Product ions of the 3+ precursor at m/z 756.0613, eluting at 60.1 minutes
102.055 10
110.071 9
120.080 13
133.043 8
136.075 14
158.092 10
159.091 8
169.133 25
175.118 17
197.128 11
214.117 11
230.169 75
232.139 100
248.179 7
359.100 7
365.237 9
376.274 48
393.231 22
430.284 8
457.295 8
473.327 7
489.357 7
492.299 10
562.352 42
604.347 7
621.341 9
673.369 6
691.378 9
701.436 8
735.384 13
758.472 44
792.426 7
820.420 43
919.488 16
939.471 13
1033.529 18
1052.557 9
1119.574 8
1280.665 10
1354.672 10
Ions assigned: 376.274 (y1); 562.352 (y2); 758.472 (y4); 430.284 (b2); 604.347 (b4); 691.378 (b5); 820.420 (b6); 919.488 (b7); 1033.529 (b8); 673.369 (b5-H2O); 792.426 (a6); 102.055 (immonium E); 133.043 (immonium C(cam)); 159.091 (immonium W); 230.169 (tag ion)
Call: [TMT6plex]-TVSSSEVNVC[Carbamidomethyl]SEPVWK[TMT6plex]
Estimated probability: 0.99
Share of listed intensity explained: 49%
Cleavages seen: 9 of 15
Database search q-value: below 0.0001
Order not shown by the fragments: T1-V2, V9-E12, P13-V14

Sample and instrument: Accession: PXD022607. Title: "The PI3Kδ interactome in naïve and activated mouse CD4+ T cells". Sample source (organism): Mus musculus. Recorded for this sample: material: CD4+ T cell blasts; extract: streptavidin affinity purification; mixed: p110δ-AviTag vs control pull-down, unstimulated vs TCR-stimulated. Proteins were subjected to digestion with trypsin. Acquisition: HCD on Q Exactive Plus.